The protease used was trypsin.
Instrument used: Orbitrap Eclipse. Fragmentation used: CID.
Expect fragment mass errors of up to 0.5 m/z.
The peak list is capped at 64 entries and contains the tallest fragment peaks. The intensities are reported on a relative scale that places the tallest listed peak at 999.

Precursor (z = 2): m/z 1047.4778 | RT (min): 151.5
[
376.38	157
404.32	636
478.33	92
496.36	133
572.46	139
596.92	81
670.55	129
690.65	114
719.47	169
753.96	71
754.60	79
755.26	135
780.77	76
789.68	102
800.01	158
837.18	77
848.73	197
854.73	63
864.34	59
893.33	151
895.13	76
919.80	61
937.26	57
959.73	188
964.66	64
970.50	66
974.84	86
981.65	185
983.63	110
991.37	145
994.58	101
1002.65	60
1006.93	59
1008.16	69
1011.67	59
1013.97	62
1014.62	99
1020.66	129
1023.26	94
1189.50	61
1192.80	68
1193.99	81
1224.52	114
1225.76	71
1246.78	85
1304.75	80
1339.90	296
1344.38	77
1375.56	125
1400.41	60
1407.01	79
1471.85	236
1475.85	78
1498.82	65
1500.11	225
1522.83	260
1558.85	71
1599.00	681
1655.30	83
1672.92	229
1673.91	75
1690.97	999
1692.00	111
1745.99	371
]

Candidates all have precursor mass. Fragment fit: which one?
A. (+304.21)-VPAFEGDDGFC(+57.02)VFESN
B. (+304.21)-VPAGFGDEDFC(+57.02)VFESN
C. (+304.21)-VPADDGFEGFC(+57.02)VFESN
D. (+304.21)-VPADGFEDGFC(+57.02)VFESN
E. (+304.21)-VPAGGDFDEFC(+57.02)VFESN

The answer is (+304.21)-VPAFEGDDGFC(+57.02)VFESN, option A.

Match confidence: 99%
Interpreted peaks:
m/z 376.38: a1
m/z 404.32: b1
m/z 478.33: y4-H2O
m/z 496.36: y4
m/z 572.46: b3
m/z 719.47: b4
m/z 755.26: y6
m/z 848.73: b5
m/z 959.73: y8
m/z 1002.65: b7-H2O
m/z 1020.66: b7
m/z 1189.50: y10
m/z 1192.80: b9
m/z 1246.78: y11
m/z 1339.90: b10
m/z 1375.56: y12
m/z 1471.85: a11
m/z 1522.83: y13
m/z 1599.00: b12
m/z 1672.92: y15-H2O
m/z 1690.97: y15
m/z 1692.00: y15 isotope
m/z 1745.99: b13